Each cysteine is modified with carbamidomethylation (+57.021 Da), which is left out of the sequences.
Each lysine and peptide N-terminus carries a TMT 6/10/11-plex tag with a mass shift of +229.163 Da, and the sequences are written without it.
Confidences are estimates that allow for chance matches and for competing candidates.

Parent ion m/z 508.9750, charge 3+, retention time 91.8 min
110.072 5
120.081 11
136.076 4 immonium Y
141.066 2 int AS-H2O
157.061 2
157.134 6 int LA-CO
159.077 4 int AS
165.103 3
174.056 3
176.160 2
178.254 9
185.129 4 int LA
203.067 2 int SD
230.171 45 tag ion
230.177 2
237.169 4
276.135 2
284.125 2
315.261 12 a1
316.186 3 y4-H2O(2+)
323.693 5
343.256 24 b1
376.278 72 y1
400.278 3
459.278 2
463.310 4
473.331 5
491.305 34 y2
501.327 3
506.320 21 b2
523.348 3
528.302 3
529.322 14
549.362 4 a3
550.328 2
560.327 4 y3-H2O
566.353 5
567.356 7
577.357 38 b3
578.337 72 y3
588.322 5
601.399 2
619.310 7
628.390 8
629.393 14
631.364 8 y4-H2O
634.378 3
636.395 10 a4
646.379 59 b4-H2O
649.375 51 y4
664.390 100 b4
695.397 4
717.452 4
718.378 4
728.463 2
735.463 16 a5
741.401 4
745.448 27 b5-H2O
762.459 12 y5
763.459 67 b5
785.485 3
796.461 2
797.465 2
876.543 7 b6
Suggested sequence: IYASVLASDK
Confidence in the match: high
Mods: only the fixed ones | Calculated monoisotopic mass: 1523.8965 Da | Precursor mass error: +4.4 ppm | Explained intensity: 81% | Bonds covered: 9 of 9 | From protein: Cysteine-rich domain-containing protein (Dhaf_2911, B8FYL1) | Precursor neutral mass: 1523.903 Da

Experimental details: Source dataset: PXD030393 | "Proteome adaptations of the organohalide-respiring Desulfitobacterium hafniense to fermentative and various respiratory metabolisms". The sample material stems from Desulfitobacterium hafniense DCB-2. Experimental condition: strain: DCB-2; material: cells; extract: OFF-Gel peptide fraction; fraction: 04. Enzyme used for proteolysis: trypsin. Note that the data were acquired on Orbitrap Fusion Lumos with HCD fragmentation.